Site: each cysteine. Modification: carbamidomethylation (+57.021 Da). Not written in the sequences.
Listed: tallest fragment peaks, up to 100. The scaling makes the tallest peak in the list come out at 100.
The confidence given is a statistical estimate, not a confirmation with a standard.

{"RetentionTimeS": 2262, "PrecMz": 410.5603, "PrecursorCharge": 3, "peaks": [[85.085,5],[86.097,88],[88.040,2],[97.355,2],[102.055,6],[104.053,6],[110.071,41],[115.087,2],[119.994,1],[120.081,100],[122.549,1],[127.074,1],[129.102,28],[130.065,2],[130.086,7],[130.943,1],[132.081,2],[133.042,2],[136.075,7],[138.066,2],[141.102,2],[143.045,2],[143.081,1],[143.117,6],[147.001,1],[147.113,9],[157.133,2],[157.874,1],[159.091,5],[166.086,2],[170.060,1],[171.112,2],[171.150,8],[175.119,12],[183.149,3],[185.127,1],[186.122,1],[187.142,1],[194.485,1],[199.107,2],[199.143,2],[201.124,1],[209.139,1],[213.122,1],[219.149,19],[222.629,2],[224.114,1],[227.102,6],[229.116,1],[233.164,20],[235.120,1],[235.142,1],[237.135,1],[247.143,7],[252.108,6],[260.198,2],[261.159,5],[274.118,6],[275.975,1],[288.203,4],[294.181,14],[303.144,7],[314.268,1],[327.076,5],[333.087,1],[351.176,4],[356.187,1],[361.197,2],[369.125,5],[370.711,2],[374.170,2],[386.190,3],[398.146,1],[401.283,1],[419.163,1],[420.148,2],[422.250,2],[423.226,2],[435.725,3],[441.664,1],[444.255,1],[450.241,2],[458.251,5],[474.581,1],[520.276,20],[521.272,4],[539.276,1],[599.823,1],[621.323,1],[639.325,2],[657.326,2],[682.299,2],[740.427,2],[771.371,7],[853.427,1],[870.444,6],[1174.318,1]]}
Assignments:
imm L/I: 86.097
imm E: 102.055
imm H: 110.071
imm F: 120.081
y_1-H2O: 129.102
y_1-NH3: 130.086
y_1: 147.113
internal VV-CO: 171.150
internal PE-CO: 199.107
internal VV: 199.143
internal FV-CO: 219.149
internal NH-CO: 224.114
internal PE: 227.102
a_2: 233.164
internal HP: 235.120
internal FV: 247.143
internal NH: 252.108
b_2: 261.159
y_2: 294.181
internal VNH: 351.176
internal PEF: 374.170
y_6 2+: 386.190
y_3: 423.226
y_7 2+: 435.725
y_4: 520.276
y_5-H2O: 639.325
y_5: 657.326
y_6: 771.371
y_7-NH3: 853.427
y_7: 870.444
Best candidate: LFVVNHPEFK
Match confidence: 99%
Alternative assignments: n/a
Modifications: none
Chemical formula: C60H88N14O14
Monoisotopic mass: 1228.6604 Da
Bonds covered: 8 of 9
Organism: Homo sapiens
Order not fixed by the main ion series: L1-F2

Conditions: Species sampled: Homo sapiens. Sample details: clinical group: rheumatoid arthritis; material: CD14+ monocytes; treatment: tocilizumab; time: 4 months; method: LC-MS/MS Q Exactive. The method of fragmentation was HCD.